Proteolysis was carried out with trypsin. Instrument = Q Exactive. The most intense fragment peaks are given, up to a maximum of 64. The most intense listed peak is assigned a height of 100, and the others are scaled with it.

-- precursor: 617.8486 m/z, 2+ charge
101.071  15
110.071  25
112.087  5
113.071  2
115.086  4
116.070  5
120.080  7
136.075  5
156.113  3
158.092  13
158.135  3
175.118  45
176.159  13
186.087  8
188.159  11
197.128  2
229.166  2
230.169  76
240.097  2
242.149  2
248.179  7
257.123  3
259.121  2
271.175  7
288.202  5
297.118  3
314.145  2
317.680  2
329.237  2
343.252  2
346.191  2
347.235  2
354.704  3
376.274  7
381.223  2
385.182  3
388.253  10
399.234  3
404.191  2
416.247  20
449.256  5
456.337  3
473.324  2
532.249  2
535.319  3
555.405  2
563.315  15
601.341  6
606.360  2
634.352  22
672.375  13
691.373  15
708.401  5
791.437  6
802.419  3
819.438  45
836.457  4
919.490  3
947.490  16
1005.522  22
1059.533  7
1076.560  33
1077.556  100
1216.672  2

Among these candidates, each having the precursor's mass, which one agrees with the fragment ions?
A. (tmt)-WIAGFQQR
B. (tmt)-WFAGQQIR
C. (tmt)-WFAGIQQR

Answer B: (tmt)-WFAGQQIR. Matches among the b and y ions: 3 for A, 10 for B and 8 for C.

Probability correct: 0.99
Peak annotations:
imm. Q	101.071
imm. R-17	112.087
imm. F	120.080
y1-17	158.092
y1	175.118
whole tag	230.169
internal AGQ	257.123
y2-17	271.175
y2	288.202
internal GQQ	314.145
internal AGQQ	385.182
a1	388.253
y3-17	399.234
internal FAGQ	404.191
b1	416.247
a2	535.319
b2	563.315
y5	601.341
a3	606.360
b3	634.352
y6	672.375
b4	691.373
a5	791.437
b5	819.438
a6	919.490
b6	947.490